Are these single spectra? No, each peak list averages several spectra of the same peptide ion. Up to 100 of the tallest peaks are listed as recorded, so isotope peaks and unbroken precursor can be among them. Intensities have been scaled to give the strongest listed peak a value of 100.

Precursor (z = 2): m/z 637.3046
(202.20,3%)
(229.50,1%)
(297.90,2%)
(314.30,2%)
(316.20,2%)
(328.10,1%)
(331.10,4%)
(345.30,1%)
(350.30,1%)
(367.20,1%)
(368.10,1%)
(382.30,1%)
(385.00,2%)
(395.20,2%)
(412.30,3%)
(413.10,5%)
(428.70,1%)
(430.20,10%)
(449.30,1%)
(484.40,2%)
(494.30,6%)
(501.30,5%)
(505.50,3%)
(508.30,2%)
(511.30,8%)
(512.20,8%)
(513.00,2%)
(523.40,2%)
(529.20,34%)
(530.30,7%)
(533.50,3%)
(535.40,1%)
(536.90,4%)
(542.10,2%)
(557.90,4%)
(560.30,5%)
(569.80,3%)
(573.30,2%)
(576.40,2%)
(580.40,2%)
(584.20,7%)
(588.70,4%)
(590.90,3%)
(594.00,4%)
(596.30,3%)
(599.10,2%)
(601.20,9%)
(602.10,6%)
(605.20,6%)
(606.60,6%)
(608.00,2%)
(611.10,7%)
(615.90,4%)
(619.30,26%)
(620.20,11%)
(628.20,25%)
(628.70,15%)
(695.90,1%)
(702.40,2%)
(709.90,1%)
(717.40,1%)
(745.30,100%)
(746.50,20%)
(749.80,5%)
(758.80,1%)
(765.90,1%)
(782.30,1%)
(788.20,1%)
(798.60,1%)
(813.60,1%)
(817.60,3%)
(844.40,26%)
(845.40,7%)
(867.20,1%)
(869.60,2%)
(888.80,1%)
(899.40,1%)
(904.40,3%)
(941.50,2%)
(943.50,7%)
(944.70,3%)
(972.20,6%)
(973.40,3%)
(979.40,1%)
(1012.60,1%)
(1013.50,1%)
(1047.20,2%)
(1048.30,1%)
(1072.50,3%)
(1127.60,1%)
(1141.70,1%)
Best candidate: SNEVVPDEAGTR 99%
Elemental formula: C51H84N16O22
Theoretical neutral mass: 1272.5946 Da
Intensity explained: 52%
Cleavages seen: 5 of 11
Source protein: Putative transcription initiation factor TFIID 111 kDa subunit (SPAC2G11.14, Q09813)
Location: 659-670
Residues the ladder does not order: S1-N2, P6-A9, G10-R12
Ion assignments: 202.20 -> b2+, 331.10 -> b3+, 412.30 -> b4-H2O+, 413.10 -> b4-NH3+, 430.20 -> b4+, 501.30 -> a5+, 511.30 -> b5-H2O+, 512.20 -> b5-NH3+, 529.20 -> b5+, 530.30 -> b5+ isotope, 536.90 -> y10++, 628.20 -> parent-H2O++, 745.30 -> y7+, 844.40 -> y8+, 845.40 -> y8+ isotope, 941.50 -> b9+, 943.50 -> y9+, 1072.50 -> y10+

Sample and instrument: Sample organism: Schizosaccharomyces pombe. Fragmentation was carried out by CID. Fragment masses are of low resolution, good to about 0.5 m/z.